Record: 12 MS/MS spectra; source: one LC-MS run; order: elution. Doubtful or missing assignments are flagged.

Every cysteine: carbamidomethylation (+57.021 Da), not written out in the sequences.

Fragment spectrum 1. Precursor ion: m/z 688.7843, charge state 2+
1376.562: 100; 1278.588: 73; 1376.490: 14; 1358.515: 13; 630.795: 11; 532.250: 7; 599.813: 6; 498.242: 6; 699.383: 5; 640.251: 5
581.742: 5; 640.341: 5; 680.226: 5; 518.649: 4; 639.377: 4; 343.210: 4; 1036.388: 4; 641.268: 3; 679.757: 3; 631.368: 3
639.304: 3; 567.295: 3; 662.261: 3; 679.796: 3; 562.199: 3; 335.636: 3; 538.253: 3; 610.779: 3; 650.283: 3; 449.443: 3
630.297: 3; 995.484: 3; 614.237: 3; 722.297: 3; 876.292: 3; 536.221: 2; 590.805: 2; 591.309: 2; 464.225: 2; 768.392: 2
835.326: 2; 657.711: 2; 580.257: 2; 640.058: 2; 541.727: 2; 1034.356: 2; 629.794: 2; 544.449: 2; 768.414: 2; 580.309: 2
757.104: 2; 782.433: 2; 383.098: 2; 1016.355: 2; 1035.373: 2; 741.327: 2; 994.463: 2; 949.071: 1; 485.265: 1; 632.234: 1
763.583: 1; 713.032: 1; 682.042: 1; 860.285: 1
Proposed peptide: SQS[+79.9663]KS[+79.9663]PTGTPAR, 0.70; or S[+79.9663]QSKS[+79.9663]PTGTPAR, 0.20
Same sequence; the site is what is uncertain.
Taxon: Homo sapiens
Precursor neutral mass: 1375.554 Da
Assignments (top candidate): {"y3": 343.21, "y7": 699.38, "y9": 994.46, "b3": 383.10, "b7": 876.29, "b9": 1034.36, "y8-H3PO4": 768.39, "y10-H3PO4++": 532.25, "b8-H3PO4": 835.33, "b9-H2O": 1016.36, "p": 1376.56}

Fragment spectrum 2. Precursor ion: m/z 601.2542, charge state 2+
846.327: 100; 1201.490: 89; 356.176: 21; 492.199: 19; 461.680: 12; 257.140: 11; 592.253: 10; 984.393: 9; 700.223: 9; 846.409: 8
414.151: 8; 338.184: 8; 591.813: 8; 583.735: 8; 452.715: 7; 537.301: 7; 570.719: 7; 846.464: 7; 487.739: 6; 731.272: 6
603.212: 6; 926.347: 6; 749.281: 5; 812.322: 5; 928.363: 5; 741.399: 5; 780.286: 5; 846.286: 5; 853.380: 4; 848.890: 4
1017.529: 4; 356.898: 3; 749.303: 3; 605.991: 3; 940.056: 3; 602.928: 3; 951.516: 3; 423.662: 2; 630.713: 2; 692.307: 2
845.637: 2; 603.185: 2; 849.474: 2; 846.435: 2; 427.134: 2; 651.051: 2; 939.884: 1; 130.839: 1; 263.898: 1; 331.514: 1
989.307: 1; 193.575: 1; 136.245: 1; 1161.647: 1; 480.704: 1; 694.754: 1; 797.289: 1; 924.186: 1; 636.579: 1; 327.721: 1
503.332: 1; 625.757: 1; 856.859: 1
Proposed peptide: AFHPTY[+79.9663]EEK, 0.85
Calculated monoisotopic mass: 1200.4853 Da
Bonds covered: 5 of 8
Taxon: Homo sapiens
Precursor neutral mass: 1200.494 Da
Assignments: {"y5": 749.28, "y6": 846.33, "y6++": 423.66, "y7++": 492.20, "b3": 356.18, "b6": 797.29, "b7": 926.35, "y5-H2O": 731.27, "p-H2O++": 592.25, "p": 1201.49, "PTY[+79.9663]EE internal": 700.22}

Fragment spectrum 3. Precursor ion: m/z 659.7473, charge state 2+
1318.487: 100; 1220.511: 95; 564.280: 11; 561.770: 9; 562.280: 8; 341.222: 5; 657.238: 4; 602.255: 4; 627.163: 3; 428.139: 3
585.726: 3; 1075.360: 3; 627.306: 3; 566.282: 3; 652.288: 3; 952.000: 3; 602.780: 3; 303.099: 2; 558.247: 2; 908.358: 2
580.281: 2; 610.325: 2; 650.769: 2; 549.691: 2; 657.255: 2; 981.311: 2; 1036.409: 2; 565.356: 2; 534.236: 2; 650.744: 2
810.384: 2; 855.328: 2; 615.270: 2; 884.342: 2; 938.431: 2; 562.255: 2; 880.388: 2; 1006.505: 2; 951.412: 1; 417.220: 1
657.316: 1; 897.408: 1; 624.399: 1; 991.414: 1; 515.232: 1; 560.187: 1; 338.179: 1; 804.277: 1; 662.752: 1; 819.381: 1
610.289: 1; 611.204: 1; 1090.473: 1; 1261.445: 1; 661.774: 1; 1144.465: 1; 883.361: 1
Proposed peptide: S[+79.9663]RSYT[+79.9663]PEYR, 0.60; or SRS[+79.9663]YT[+79.9663]PEYR, 0.15; or SRS[+79.9663]Y[+79.9663]TPEYR, 0.10
Same sequence; the site is what is uncertain.
Taxon: Homo sapiens
Precursor neutral mass: 1317.480 Da
Assignments (top candidate): {"y2": 338.18, "y4": 564.28, "y6": 908.36, "b7": 981.31, "y6-H3PO4": 810.38, "y7-H3PO4": 897.41, "b5-H3PO4": 657.24, "p-H2O++": 650.74, "p": 1318.49}

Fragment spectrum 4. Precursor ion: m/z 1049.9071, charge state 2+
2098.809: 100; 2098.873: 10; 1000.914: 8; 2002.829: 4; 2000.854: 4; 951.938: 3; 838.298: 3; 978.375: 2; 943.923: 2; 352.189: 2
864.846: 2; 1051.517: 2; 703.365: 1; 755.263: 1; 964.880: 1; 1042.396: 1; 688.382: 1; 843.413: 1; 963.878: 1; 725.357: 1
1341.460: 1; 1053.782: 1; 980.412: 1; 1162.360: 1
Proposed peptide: SSS[+79.9663]PCRT[+79.9663]PEPDNDAHLR, 0.50; or SS[+79.9663]SPCRT[+79.9663]PEPDNDAHLR, 0.15; or S[+79.9663]SSPCRT[+79.9663]PEPDNDAHLR, 0.15
Same sequence; the site is what is uncertain.
Taxon: Homo sapiens
Precursor neutral mass: 2097.800 Da
Assignments (top candidate): {"y6": 725.36, "b6": 755.26, "b9": 1162.36, "b7-H3PO4": 838.30, "p-H3PO4++": 1000.91, "p": 2098.81}

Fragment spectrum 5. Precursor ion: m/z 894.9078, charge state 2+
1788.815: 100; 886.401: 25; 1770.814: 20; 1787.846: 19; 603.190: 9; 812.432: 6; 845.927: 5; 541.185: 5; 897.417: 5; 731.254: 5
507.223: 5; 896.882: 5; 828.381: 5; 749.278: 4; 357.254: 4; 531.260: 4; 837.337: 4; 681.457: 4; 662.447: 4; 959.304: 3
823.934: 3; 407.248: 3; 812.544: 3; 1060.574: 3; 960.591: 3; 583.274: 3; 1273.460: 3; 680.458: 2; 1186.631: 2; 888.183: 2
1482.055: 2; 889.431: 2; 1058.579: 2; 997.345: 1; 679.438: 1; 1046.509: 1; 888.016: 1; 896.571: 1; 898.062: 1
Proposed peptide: EGEDGDQPTT[+79.9663]PPKPLK, 0.65; or EGEDGDQPT[+79.9663]TPPKPLK, 0.25
Same sequence; the site is what is uncertain.
Taxon: Homo sapiens
Precursor neutral mass: 1787.801 Da
Assignments (top candidate): {"y3": 357.25, "y6": 679.44, "y9": 1058.58, "y10": 1186.63, "b6": 603.19, "b7": 731.25, "y9-H3PO4": 960.59, "p-H3PO4++": 845.93, "p-NH3++": 886.40, "p": 1788.82}

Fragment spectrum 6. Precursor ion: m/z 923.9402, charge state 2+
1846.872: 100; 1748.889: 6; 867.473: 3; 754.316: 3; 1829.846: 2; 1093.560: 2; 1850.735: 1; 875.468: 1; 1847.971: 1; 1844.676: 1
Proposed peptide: RSS[+79.9663]ITEPEGPGGPNIQK, 0.25; or RS[+79.9663]SITEPEGPGGPNIQK, 0.20; or RSSIT[+79.9663]EPEGPGGPNIQK, 0.15
Same sequence; the site is what is uncertain.
Precursor neutral mass: 1845.866 Da
Assignments (top candidate): {"y9": 867.47, "y11": 1093.56, "b6": 754.32, "p": 1846.87}

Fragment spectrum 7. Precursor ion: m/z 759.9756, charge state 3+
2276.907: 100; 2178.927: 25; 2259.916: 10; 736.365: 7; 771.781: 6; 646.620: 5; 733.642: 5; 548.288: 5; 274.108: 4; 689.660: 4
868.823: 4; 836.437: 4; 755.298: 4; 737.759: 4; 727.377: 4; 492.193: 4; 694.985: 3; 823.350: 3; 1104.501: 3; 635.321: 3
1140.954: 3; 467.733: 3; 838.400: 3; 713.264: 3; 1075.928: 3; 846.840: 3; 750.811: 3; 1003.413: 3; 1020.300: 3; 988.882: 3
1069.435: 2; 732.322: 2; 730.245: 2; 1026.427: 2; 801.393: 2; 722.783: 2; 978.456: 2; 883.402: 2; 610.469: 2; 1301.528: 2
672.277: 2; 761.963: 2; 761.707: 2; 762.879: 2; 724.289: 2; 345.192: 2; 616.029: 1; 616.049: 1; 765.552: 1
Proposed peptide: KSEAGHASS[+79.9663]PDS[+79.9663]EVTSLCQK, 0.40; or KS[+79.9663]EAGHASSPDS[+79.9663]EVTSLCQK, 0.20; or KSEAGHAS[+79.9663]SPDS[+79.9663]EVTSLCQK, 0.15; or KS[+79.9663]EAGHASS[+79.9663]PDSEVTSLCQK, 0.10
Same sequence; the site is what is uncertain.
Precursor neutral mass: 2276.905 Da
Assignments (top candidate): {"y4": 548.29, "y5": 635.32, "y6": 736.37, "y11++": 672.28, "b14++": 771.78, "y19-H3PO4++": 1026.43, "b14-H3PO4++": 722.78}

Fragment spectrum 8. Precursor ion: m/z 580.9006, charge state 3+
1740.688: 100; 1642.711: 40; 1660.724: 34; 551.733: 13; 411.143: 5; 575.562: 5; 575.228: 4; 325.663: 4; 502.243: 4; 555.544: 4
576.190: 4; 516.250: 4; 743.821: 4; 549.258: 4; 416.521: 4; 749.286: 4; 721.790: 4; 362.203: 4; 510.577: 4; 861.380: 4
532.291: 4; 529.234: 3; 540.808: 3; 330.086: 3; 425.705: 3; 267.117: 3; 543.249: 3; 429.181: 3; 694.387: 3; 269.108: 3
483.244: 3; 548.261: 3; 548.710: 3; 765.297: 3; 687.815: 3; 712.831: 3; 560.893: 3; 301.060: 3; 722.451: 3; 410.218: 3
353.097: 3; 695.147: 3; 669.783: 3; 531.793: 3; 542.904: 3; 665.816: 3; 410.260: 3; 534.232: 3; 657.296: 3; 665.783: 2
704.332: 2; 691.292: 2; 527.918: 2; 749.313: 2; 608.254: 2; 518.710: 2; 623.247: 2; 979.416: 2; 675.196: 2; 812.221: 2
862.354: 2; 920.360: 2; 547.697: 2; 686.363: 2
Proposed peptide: SRS[+79.9663]PMHY[+79.9663]MYRPR, 0.40; or SRS[+79.9663]PMHYMY[+79.9663]RPR, 0.40
Same sequence; the site is what is uncertain.
Precursor neutral mass: 1739.680 Da
Assignments (top candidate): {"y7++": 551.73, "y9++": 665.78, "y10++": 749.29, "b3": 411.14, "y3-H2O": 410.26, "b4-H3PO4": 410.22, "p-NH3+++": 575.23, "p": 1740.69, "p-NH3+++ 13C": 575.56}

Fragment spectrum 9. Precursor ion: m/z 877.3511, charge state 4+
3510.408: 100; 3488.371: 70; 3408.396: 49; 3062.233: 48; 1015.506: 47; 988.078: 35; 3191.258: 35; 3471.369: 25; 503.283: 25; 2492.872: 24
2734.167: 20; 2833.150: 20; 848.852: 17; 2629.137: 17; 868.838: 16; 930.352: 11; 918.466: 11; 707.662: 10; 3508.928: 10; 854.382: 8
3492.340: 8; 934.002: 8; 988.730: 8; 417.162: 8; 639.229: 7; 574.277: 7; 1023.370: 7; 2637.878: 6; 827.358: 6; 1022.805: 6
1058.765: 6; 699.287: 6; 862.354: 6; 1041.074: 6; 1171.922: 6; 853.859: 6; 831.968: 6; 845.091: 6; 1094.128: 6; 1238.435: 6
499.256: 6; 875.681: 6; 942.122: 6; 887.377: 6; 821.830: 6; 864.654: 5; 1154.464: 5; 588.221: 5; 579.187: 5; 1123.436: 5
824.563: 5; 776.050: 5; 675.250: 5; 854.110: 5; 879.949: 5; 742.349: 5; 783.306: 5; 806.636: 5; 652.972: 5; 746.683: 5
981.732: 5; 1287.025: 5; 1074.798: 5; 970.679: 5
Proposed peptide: EGEETEGS[+79.9663]EEDDKENDKTEEMPNDSVLENK, 0.35; or EGEETEGSEEDDKENDKT[+79.9663]EEMPNDSVLENK, 0.20; or EGEET[+79.9663]EGSEEDDKENDKTEEMPNDSVLENK, 0.05
Same sequence; the site is what is uncertain.
Precursor neutral mass: 3505.375 Da
Assignments (top candidate): {"y4": 503.28, "y9": 1015.51, "y26": 3062.23, "y27": 3191.26, "y29++++": 845.09, "b6": 675.25, "y9-H2O++": 499.26, "y24-H3PO4": 2734.17, "b20-H2O++": 1171.92, "GEET internal": 417.16}

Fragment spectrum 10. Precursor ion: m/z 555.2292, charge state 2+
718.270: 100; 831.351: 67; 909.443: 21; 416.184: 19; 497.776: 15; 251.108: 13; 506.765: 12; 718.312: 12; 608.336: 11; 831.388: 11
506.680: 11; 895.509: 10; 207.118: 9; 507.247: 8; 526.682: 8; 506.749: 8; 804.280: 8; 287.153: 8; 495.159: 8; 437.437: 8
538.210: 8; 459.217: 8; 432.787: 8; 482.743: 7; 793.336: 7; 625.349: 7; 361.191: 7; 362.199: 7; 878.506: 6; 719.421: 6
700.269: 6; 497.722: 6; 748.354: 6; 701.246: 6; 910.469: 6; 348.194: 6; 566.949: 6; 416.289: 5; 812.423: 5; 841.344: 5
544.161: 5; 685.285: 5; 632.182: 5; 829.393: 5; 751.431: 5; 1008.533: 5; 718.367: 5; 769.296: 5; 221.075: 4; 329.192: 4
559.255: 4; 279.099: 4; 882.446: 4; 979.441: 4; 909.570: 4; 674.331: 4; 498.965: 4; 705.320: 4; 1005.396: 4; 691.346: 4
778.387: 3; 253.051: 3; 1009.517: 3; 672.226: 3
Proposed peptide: DYIY[+79.9663]NWR, 0.95
Calculated monoisotopic mass: 1108.4379 Da
Bonds covered: 4 of 6
Taxon: Homo sapiens
Precursor neutral mass: 1108.444 Da
Assignments: {"y2": 361.19, "y4": 718.27, "y5": 831.35, "y5++": 416.18, "y6++": 497.72, "b2": 279.10, "y4-NH3": 701.25, "Y[+79.9663]NW internal": 544.16}

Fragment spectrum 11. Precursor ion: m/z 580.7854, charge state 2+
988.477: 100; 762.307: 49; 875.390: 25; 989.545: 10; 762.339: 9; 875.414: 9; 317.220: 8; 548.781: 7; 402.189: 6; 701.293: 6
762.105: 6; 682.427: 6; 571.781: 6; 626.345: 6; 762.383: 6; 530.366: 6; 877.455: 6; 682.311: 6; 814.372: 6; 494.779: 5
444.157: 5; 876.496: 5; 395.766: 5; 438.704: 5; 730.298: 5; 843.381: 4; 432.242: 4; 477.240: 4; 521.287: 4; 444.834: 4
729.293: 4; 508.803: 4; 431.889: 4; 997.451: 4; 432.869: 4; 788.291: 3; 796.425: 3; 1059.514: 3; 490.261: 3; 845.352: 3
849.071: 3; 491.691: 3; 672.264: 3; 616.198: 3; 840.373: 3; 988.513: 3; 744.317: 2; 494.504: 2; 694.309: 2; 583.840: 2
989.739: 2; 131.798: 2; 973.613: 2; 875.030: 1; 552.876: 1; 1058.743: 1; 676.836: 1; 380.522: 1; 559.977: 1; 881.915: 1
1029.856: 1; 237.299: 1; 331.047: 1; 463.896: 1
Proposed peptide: TALIY[+79.9663]SDGLK, 0.99
Calculated monoisotopic mass: 1159.5526 Da
Bonds covered: 6 of 9
Taxon: Homo sapiens
Precursor neutral mass: 1159.556 Da
Assignments: {"y3": 317.22, "y4": 432.24, "y6": 762.31, "y7": 875.39, "y8": 988.48, "y9": 1059.51, "p-H2O++": 571.78, "IY[+79.9663]S internal": 444.16}

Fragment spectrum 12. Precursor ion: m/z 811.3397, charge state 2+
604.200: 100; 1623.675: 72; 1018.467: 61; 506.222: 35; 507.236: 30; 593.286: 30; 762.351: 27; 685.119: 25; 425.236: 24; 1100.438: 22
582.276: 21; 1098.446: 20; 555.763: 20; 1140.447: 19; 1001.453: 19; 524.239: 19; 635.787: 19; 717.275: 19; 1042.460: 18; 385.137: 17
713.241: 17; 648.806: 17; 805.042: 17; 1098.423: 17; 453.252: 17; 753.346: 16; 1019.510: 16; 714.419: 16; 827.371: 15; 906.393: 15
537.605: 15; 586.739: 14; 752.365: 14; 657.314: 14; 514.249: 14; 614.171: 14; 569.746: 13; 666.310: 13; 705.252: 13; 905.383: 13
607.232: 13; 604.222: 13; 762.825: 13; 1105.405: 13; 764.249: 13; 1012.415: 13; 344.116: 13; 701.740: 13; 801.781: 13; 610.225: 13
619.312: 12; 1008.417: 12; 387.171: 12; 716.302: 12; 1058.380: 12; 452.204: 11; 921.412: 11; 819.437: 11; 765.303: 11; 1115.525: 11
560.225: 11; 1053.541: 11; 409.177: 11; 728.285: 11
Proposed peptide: KQSESEDTLPS[+79.9663]FSS, 0.50; or KQSESEDTLPSFS[+79.9663]S, 0.25; or KQSESEDTLPSFSS[+79.9663], 0.15
Same sequence; the site is what is uncertain.
Taxon: Homo sapiens
Precursor neutral mass: 1620.665 Da
Assignments (top candidate): {"y5": 604.20, "b8": 905.38, "b9": 1018.47, "b10": 1115.53, "y5-H3PO4": 506.22, "y6-H3PO4": 619.31, "b12-H3PO4++": 666.31, "p-H3PO4++": 762.35, "b8 13C": 906.39}

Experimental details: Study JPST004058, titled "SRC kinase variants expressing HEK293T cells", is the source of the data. Source organism: Homo sapiens. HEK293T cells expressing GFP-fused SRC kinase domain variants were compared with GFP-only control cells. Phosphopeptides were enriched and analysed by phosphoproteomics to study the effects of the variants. Proteins were digested with trypsin.